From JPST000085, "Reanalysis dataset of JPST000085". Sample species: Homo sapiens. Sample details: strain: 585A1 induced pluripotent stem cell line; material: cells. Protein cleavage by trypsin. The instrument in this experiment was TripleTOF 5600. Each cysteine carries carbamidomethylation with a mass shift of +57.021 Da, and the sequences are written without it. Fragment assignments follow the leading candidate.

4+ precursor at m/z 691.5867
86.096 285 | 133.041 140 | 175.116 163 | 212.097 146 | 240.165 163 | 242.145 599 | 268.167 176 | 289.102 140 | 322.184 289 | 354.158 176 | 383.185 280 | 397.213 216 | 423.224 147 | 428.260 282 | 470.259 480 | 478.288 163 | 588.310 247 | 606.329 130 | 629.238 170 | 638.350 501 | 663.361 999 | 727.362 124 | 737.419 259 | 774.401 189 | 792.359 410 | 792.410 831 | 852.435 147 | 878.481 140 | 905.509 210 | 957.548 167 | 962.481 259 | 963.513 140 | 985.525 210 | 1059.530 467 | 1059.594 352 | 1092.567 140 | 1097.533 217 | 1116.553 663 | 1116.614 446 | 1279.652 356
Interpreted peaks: L/I immonium (86.096); C(cam) immonium (133.041); y1 (175.116); int PAV (268.167); y2 (322.184); b4 (470.259); y5 (606.329); b6 (638.350); y6 (663.361); b7 (737.419); y7-H2O (774.401); y7 (792.410); b8 (852.435); b11 (1097.533); y12 (1279.652)
Proposed sequence: LQVEPAVDTSGVQCYGPGIEGQGVFR
Conf.: fairly confident, 90%
Not ruled out: none close
Modified residues: only the fixed ones | Molecular formula: C120H187N33O40S | Calculated monoisotopic mass: 2762.3334 Da | Precursor error: -5.7 ppm | Explained intensity: 44% | Bond coverage: 11 of 25 | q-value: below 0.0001 | Protein match: Filamin-A (FLNA, P21333) | Protein positions: 1247-1272 | Measured neutral mass: 2762.318 Da